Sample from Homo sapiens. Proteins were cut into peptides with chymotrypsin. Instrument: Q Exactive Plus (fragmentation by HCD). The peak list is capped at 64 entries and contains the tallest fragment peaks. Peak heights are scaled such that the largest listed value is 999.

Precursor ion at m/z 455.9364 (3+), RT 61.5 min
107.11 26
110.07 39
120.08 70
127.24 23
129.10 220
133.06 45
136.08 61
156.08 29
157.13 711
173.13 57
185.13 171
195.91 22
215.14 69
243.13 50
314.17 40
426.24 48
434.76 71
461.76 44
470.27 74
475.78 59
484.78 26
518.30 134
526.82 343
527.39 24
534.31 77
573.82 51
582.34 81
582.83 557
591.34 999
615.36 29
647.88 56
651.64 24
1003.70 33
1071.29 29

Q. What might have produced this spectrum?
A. AIELAPRNIRVN
Reliability: almost certain
Competing matches: none close

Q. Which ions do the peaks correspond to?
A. 133.06 is y1+; 157.13 is a2+; 185.13 is b2+; 215.14 is internal-IE-CO; 243.13 is internal-IE; 314.17 is b3+; 426.24 is y7-NH3++; 434.76 is y7++; 461.76 is y8-NH3++; 470.27 is y8++; 518.30 is y9-NH3++; 526.82 is y9++; 582.34 is y10-H2O++; 582.83 is y10-NH3++; 591.34 is y10++; 615.36 is y5+; 647.88 is y11++

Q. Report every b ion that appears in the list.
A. b2 and b3.

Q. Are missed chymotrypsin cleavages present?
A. No cut occurred after L4, so the count is 1.